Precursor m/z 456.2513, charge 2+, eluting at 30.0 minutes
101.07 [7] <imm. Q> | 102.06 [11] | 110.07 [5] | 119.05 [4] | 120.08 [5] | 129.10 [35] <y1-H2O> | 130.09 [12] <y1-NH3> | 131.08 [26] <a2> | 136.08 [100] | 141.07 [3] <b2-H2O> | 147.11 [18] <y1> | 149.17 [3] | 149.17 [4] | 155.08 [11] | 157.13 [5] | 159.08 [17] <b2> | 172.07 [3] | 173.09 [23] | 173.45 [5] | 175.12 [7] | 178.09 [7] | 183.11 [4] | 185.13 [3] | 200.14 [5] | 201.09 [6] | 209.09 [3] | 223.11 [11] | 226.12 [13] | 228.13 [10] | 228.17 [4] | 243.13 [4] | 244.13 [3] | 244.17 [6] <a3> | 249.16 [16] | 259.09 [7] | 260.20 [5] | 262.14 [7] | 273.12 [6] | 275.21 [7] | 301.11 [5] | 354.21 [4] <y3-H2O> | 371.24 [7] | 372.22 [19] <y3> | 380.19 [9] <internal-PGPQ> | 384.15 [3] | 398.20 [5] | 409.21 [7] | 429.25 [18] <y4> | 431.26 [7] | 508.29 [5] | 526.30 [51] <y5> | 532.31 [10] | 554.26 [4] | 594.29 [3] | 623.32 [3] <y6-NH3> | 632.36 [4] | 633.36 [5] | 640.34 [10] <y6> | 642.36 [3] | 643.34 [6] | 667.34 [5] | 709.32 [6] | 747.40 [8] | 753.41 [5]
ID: SAINPGPQK
Reliability: 99%
Calculated monoisotopic mass: 910.4872 Da; Mass error: +0.9 ppm; Matched intensity: 37%; Protein match: Cobalt-precorrin-5B C(1)-methyltransferase (cbiD, Q8REW8); Neutral mass: 910.488 Da; Order taken from the database: S1-A2, P7-Q8

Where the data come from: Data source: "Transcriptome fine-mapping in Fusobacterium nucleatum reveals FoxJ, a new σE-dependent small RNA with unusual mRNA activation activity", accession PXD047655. The analysed material came from Fusobacterium nucleatum subsp. nucleatum ATCC 23726. Sample conditions: strain: ATCC 23726; material: cells; genome: NZ_CP028109.1. Digestion: trypsin. The instrument was Orbitrap Fusion, and the fragmentation method was HCD.